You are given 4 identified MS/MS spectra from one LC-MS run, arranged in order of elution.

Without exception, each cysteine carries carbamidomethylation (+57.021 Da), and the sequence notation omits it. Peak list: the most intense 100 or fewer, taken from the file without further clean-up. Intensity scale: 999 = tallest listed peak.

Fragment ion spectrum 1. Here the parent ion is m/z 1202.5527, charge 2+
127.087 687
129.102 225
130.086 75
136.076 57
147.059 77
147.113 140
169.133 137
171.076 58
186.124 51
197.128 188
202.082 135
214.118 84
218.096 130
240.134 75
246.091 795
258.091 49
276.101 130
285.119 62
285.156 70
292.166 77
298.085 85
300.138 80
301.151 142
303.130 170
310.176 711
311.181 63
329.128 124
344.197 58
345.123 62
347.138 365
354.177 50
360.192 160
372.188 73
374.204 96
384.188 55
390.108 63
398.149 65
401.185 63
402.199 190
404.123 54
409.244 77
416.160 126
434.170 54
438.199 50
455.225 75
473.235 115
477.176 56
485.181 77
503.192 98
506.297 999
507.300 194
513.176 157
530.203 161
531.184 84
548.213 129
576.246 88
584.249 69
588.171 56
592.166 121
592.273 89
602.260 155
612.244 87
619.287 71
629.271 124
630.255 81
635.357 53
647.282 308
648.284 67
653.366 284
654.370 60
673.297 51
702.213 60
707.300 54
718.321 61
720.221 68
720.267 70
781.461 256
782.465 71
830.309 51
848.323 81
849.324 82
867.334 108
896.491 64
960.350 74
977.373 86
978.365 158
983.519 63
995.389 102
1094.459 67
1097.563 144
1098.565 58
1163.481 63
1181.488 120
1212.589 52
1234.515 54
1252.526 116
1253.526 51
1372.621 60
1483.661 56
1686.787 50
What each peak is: 147.113 y1 +K; 310.176 y2 +Y; 409.244 y3 +V; 506.297 y4 +P; 653.366 y5 +F; 781.461 y6 +K; 896.491 y7 +D; 983.519 y8 +S; 1097.563 y9 +N; 1212.589 y10 +D; 1372.621 y11 +C; 1686.787 y14 +SVQ; 246.091 b2 +(carb)-AM; 347.138 b3 +T; 434.170 b4 +S; 548.213 b5 +N; 647.282 b6 +V; 718.321 b7 +A; 129.102 y1-H2O; 130.086 y1-NH3; 292.166 y2-H2O; 1483.661 y12-NH3; 329.128 b3-H2O; 416.160 b4-H2O; 530.203 b5-H2O; 531.184 b5-NH3; 629.271 b6-H2O; 630.255 b6-NH3; 218.096 a2; 619.287 a6; 169.133 internal PV-CO; 186.124 internal NV-CO; 197.128 internal PV; 202.082 internal SN; 214.118 internal NV; 285.119 internal TSN-H2O; 285.156 internal NVA; 301.151 internal SNV; 303.130 internal TSN; 344.197 internal FPV; 360.192 internal PVY; 372.188 internal SNVA; 390.108 internal CDN; 402.199 internal TSNV; 404.123 internal QCD; 503.192 internal VQCD; 136.076 imm(Y); 311.181 y2+i; 507.300 y4+i; 648.284 b6+i; 654.370 y5+i; 782.465 y6+i; 1098.565 y9+i
Best match: (carb)-AMTSNVASVQCDNSDKFPVYK (confidence 99%)
PTMs: carbamylation on the N-terminus
Elemental formula: C101H158N28O36S2
Error: +3.1 ppm
Organism: Homo sapiens
Residues whose order the peaks leave open: A1-M2, S8-Q10

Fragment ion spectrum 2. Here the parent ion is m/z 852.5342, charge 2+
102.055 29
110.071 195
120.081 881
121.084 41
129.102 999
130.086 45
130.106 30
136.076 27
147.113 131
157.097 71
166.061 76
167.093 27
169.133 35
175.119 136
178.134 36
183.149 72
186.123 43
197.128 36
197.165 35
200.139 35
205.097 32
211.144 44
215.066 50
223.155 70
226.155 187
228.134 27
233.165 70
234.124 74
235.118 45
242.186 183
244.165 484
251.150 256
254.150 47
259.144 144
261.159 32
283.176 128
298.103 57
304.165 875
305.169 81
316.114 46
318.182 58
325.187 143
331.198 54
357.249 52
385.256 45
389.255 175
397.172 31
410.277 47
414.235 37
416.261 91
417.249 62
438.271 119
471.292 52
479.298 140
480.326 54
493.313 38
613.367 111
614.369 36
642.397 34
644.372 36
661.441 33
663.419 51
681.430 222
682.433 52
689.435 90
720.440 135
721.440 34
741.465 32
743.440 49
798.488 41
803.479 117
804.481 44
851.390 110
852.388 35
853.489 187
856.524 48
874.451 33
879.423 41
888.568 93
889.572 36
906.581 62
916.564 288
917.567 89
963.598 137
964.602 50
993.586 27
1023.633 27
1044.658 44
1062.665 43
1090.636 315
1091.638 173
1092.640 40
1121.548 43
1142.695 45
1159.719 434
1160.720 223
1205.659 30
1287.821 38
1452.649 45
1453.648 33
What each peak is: 147.113 y1 +K; 244.165 y2 +P; 357.249 y3 +L; 471.292 y4 +N; 681.430 y6 +PI; 906.581 y8 +PK; 963.598 y9 +G; 1062.665 y10 +V; 1159.719 y11 +P; 1287.821 y12 +K; 157.097 b2 +VG; 304.165 b3 +F; 417.249 b4 +L; 642.397 b6 +KP; 741.465 b7 +V; 798.488 b8 +G; 1023.633 b10 +PK; 130.086 y1-NH3; 226.155 y2-H2O; 1142.695 y11-NH3; 129.102 a2; 389.255 a4; 169.133 internal PV-CO; 183.149 internal PI-CO; 197.128 internal PV; 200.139 internal IN-CO; 205.097 internal GF; 211.144 internal PI; 228.134 internal IN; 233.165 internal FL-CO; 242.186 internal LK; 254.150 internal PVG; 261.159 internal FL; 283.176 internal GPK; 318.182 internal GFL; 325.187 internal PIN; 438.271 internal PINL; 479.298 internal PVGPK; 663.419 internal PKPINL; 120.081 imm(F); 121.084 imm(F)+i; 130.106 a2+i; 305.169 b3+i; 682.433 y6+i; 964.602 y9+i; 1160.720 y11+i
Best match: VGFLKPVGPKPINLPK (confidence 99%)
PTMs: none
Elemental formula: C83H138N20O18
Error: +2.4 ppm
Organism: Homo sapiens
Residues whose order the peaks leave open: V1-G2, P9-K10, P11-I12

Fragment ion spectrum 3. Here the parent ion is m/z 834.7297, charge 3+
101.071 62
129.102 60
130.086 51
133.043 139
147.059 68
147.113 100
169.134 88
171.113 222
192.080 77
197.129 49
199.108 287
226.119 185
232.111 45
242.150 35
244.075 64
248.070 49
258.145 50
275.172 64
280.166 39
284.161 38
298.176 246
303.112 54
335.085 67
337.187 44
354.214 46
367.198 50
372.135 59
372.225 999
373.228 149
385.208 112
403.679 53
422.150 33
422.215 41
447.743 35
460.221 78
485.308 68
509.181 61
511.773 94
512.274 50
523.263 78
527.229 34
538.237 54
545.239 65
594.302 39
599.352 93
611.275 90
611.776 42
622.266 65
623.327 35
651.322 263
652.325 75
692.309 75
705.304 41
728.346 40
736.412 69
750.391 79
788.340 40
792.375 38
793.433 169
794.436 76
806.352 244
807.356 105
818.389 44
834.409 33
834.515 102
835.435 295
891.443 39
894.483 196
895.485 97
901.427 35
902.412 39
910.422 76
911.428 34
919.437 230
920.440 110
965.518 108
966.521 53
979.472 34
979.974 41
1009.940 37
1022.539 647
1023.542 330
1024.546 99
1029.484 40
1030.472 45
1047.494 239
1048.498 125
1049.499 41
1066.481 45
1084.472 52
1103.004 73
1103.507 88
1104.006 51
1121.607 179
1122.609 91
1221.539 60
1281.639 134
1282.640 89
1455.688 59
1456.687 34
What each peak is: 147.113 y1 +K; 275.172 y2 +Q; 372.225 y3 +P; 485.308 y4 +I; 599.352 y5 +N; 736.412 y6 +H; 793.433 y7 +G; 894.483 y8 +T; 447.743 y8^2; 965.518 y9 +A; 1022.539 y10 +G; 511.773 y10^2; 1121.607 y11 +V; 1281.639 y12 +C; 1221.539 b10; 129.102 y1-H2O; 130.086 y1-NH3; 258.145 y2-NH3; 354.214 y3-H2O; 284.161 internal PVS; 422.150 internal CFN; 422.215 internal GHNI; 509.181 internal SCFN; 705.304 internal PVSCFN; 101.071 imm(Q); 133.043 imm(C(cam)); 373.228 y3+i; 512.274 y10^2+i; 794.436 y7+i; 895.485 y8+i; 966.521 y9+i; 1023.542 y10+i; 1024.546 y10+2i; 1122.609 y11+i; 1282.640 y12+i
Best match: (carb)-TPVSCFNIQMCVGATGHNIPQK (confidence 98%)
PTMs: carbamylation on the N-terminus
Elemental formula: C105H168N32O33S3
Error: +2.4 ppm
Organism: Homo sapiens
Residues whose order the peaks leave open: T1-M10

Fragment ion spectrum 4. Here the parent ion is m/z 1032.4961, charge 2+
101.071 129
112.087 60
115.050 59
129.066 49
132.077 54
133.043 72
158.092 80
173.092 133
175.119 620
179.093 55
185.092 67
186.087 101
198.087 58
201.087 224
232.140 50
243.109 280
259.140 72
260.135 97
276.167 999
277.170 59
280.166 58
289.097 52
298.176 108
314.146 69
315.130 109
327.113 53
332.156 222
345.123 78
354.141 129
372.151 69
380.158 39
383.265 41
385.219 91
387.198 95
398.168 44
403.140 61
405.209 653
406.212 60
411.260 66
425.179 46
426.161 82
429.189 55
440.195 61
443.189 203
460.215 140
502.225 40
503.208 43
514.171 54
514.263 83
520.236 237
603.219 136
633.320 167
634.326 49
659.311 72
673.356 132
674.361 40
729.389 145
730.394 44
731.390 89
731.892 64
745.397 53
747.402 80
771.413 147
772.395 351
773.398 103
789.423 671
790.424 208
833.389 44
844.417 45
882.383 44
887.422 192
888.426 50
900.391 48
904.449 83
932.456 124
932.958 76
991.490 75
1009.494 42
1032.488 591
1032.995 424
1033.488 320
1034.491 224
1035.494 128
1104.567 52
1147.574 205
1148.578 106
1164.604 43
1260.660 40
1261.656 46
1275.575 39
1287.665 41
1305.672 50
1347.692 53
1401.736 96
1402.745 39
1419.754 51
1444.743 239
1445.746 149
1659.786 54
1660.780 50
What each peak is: 175.119 y1 +R; 276.167 y2 +T; 405.209 y3 +E; 520.236 y4 +D; 789.423 y6 +LR; 904.449 y7 +D; 1164.604 y9 +LF; 731.390 y12^2 +PSL; 932.456 y16^2; 201.087 b2 +AE; 315.130 b4 +GG; 443.189 b5 +Q; 603.219 b6 +C; 900.391 b9 +PSL; 1275.575 b12 +LFD; 1659.786 b15 +LRD; 158.092 y1-NH3; 259.140 y2-NH3; 387.198 y3-H2O; 502.225 y4-H2O; 503.208 y4-NH3; 659.311 y5-NH3; 771.413 y6-H2O; 772.395 y6-NH3; 887.422 y7-NH3; 1147.574 y9-NH3; 1260.660 y10-NH3; 1347.692 y11-NH3; 1444.743 y12-NH3; 425.179 b5-H2O; 426.161 b5-NH3; 882.383 b9-H2O; 173.092 a2; 1032.488 precursor^2; 115.050 internal GG; 185.092 internal PS; 186.087 internal GQ; 243.109 internal GGQ; 280.166 internal PSL-H2O; 289.097 internal QC; 298.176 internal PSL; 327.113 internal CPS-H2O; 345.123 internal CPS; 372.151 internal EGGQ; 385.219 internal DLR; 403.140 internal GGQC; 411.260 internal PSLL; 514.263 internal LRDE; 673.356 internal PSLLFD; 101.071 imm(Q); 112.087 imm(R-NH3); 133.043 imm(C(cam)); 277.170 y2+i; 406.212 y3+i; 674.361 internal PSLLFD+i; 731.892 y12^2+i; 773.398 y6-NH3+i; 790.424 y6+i; 888.426 y7-NH3+i; 932.958 y16^2+i; 1032.995 precursor^2+i; 1033.488 precursor^2+2i; 1148.578 y9-NH3+i; 1261.656 y10-NH3+i; 1445.746 y12-NH3+i; 1660.780 b15+i
Best match: AEGGQCPSLLFDLRDETR (confidence 99%)
PTMs: only the fixed ones
Elemental formula: C86H138N26O31S
Error: +1.7 ppm
Organism: Homo sapiens
Residues whose order the peaks leave open: A1-E2, P7-L9, L10-F11, L13-R14

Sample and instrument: The biological source of the sample is Homo sapiens. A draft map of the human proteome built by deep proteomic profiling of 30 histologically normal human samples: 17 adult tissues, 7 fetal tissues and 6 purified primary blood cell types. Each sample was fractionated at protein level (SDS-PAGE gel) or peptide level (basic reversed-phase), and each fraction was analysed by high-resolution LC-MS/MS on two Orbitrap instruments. Digestion: trypsin. Ion dissociation was performed by HCD.